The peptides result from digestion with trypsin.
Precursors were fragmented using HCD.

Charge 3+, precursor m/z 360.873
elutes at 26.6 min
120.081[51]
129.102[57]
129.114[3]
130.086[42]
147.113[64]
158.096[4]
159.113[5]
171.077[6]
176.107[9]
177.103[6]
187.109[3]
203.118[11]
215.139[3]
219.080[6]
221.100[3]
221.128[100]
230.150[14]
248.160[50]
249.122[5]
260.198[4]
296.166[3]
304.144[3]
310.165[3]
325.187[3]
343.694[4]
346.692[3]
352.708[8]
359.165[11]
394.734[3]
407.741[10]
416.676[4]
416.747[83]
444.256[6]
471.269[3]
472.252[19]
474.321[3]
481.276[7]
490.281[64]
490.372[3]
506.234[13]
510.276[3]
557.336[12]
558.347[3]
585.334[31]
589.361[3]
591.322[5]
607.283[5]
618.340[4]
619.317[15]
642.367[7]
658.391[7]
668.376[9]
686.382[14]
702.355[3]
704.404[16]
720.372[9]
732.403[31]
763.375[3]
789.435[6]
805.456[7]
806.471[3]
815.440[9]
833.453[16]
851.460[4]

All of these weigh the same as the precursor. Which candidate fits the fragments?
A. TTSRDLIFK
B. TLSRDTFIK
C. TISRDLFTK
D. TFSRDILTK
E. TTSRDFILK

(D)

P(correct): 99%
Peak labels:
imm F: 120.081
y1-H2O: 129.102
imm R: 129.114
y1-NH3: 130.086
y1: 147.113
internal LT: 215.139
a2: 221.128
y2-H2O: 230.150
y2: 248.160
b2: 249.122
b5++: 304.144
internal SRD: 359.165
y7-H2O++: 407.741
y7++: 416.747
internal SRDI: 472.252
y8-H2O++: 481.276
y8++: 490.281
internal FSRD: 506.234
y5: 589.361
b5: 607.283
b6-H2O: 702.355
b6: 720.372
a7: 805.456
b7-H2O: 815.440
b7: 833.453